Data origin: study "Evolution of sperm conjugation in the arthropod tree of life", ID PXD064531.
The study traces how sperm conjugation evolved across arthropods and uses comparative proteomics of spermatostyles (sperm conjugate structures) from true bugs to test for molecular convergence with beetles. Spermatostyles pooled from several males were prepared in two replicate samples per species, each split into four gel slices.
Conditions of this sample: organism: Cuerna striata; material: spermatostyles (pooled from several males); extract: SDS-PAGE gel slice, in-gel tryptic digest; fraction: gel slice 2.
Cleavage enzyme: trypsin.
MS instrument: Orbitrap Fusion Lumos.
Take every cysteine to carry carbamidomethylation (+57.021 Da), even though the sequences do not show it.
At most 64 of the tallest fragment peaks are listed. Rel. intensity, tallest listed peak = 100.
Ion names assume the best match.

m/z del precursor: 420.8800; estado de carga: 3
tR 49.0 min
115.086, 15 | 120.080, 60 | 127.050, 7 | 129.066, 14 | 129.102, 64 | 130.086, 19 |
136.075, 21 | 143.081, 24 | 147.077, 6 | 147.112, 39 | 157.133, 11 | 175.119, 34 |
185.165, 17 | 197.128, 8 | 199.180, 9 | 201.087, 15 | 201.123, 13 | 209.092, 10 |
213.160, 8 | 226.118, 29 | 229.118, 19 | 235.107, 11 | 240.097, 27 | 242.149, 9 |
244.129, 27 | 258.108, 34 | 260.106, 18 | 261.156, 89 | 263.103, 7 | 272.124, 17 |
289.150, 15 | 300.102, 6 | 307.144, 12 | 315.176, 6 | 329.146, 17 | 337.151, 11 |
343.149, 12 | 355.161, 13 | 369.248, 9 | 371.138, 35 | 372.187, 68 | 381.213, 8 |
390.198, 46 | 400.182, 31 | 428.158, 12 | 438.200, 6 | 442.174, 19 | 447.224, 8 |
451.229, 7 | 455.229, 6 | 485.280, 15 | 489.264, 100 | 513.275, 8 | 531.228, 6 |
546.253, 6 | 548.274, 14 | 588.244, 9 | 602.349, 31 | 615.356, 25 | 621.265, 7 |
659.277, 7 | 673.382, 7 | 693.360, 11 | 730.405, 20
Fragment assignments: a2 (115.086), int GA (129.066), y1-H2O (129.102), y1-NH3 (130.086), b2 (143.081), y1 (147.112), int IV-CO (185.165), int AE (201.087), int VE-CO (201.123), int IV (213.160), int VE (229.118), int EQ-H2O (240.097), int GAI (242.149), a3 (244.129), int EQ (258.108), int QM (260.106), y2 (261.156), b3 (272.124), int AEQ (329.146), y3-H2O (372.187), y3 (390.198), b4 (400.182), y4 (489.264), b5 (531.228), b6 (588.244), y5 (602.349), b7 (659.277), y6 (673.382), y7 (730.405)
Plausible peptides:
1. AAEQMGAIVENK [99%]
Mods: none | Chemical formula: C52H89N15O19S | Matched intensity: 62% | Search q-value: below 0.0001 | Protein match: DJ-1/PfpI domain-containing protein (g.25156, A0A1B6FG62) | Residues the ladder does not order: none